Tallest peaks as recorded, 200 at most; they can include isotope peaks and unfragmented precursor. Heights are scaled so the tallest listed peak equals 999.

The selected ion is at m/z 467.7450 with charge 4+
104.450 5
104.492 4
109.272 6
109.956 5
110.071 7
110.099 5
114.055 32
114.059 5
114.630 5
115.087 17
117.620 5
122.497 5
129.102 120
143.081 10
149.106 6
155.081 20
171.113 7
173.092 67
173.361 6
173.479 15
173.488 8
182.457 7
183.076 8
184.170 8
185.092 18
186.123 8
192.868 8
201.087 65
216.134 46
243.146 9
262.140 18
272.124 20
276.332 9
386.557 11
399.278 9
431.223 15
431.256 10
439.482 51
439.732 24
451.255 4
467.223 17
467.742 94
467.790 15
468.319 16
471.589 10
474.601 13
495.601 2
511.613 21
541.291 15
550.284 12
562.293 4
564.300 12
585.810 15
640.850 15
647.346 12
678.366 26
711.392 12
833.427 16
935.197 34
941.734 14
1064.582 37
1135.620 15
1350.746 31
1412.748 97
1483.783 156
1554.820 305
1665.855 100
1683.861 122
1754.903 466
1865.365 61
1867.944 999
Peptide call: [+42.0106]-AAEAAGGKYRSTVSKSKD
Confidence: very strong
Runners-up: none found
PTMs: acetylation on the N-terminus | Elemental formula: C78H130N24O29 | Monoisotopic mass: 1866.9436 Da | Mass error: +3.9 ppm | Explained intensity: 81% | Measured neutral mass: 1866.951 Da
Matched peaks: y2 +KD at 262.140, y5 +SKS at 564.300, y10++ at 585.810, y12++ +GK at 678.366, y13 +G at 1412.748, y13+++ at 471.589, y14 +A at 1483.783, y15 +A at 1554.820, y16 +E at 1683.861, y17 +A at 1754.903, y17++++ at 439.482, b1 +[+42.0106]-A at 114.055, b2 +A at 185.092, y8-H2O at 833.427, y11-H2O++ at 640.850, y16-H2O at 1665.855, parent++++ at 467.742, parent at 1867.944, int AA-CO at 115.087, int AA at 143.081, int AE-CO at 173.092, int AE-H2O at 183.076, int GK at 186.123, int AE at 201.087, int SK at 216.134, int GGK at 243.146, int AEA at 272.124, y17++++ 13C at 439.732

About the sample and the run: Species sampled: Homo sapiens. Conditions of this sample: run type: fraction series; strain: SK-N-MC expressing HLA-A*02:01; material: cells; health: Ewing sarcoma; treatment: untreated; extract: HLA class I peptides (bb7.2 immunoprecipitation); fraction: 1. Note that the peptides were measured with no protease digestion. Instrument for these spectra: Orbitrap Fusion.